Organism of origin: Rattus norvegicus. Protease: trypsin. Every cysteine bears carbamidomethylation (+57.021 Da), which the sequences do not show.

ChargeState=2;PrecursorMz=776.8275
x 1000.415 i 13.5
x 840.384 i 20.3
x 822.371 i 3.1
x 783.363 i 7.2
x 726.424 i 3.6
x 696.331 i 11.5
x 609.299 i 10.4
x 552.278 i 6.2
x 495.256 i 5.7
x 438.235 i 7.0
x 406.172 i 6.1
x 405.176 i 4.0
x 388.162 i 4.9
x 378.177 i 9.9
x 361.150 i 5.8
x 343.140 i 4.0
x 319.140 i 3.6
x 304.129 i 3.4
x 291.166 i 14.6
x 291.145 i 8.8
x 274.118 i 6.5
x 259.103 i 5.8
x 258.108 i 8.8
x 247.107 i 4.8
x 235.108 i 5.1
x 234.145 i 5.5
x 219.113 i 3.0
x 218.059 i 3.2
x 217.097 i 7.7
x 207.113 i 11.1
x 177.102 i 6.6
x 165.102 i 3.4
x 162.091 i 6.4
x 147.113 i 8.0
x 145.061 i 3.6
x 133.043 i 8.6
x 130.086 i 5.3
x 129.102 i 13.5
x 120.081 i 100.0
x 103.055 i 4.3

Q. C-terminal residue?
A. Lysine [K].

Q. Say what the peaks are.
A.
| m/z | ion |
|---|---|
| 147.11 | y1 |
| 234.15 | y2 |
| 291.17 | y3 |
| 438.24 | y4 |
| 495.26 | y5 |
| 552.28 | y6 |
| 609.30 | y7 |
| 696.33 | y8 |
| 783.36 | y9 |
| 840.38 | y10 |
| 1000.42 | y11 |
| 235.11 | b2 |
| 406.17 | b5 |
| 129.10 | y1-H2O |
| 130.09 | y1-NH3 |
| 822.37 | y10-H2O |
| 217.10 | b2-H2O |
| 274.12 | b3-H2O |
| 388.16 | b5-H2O |
| 207.11 | a2 |
| 378.18 | a5 |
| 145.06 | internal SG |
| 218.06 | internal CG |
| 259.10 | internal SGGG |
| 319.14 | internal GGGF |
| 120.08 | imm(F) |
| 133.04 | imm(C(cam)) |

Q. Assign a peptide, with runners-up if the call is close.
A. FSGGGFCGSSGGGFGSK [secure]

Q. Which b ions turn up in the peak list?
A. b2 and b5.

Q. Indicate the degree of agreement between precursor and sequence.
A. Calc. m/z 776.8279, error -0.5 ppm.

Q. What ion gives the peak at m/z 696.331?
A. The ion y8 gives the peak at m/z 696.331; it corresponds to the last 8 residues (SGGGFGSK), charge 1+.

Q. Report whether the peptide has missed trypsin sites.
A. No site was missed.